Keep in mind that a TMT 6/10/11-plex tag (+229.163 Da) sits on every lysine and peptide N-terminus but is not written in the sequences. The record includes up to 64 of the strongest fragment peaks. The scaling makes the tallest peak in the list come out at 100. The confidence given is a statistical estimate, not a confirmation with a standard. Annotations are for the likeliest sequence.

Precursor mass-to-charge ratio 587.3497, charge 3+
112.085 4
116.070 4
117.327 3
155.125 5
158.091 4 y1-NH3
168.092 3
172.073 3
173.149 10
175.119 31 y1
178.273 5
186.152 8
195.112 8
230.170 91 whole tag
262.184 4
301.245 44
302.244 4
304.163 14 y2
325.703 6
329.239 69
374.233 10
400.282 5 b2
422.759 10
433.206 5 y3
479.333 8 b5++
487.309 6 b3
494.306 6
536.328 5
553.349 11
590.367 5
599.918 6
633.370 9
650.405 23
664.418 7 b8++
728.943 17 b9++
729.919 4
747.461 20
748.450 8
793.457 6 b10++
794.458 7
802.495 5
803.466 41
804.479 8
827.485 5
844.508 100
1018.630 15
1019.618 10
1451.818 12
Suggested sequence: GISIKLQEEER (0.80)

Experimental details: The study covers Homo sapiens and Rattus norvegicus. Protein digestion was performed with Arg-C. Note that the data were acquired on Orbitrap Fusion Lumos with HCD fragmentation.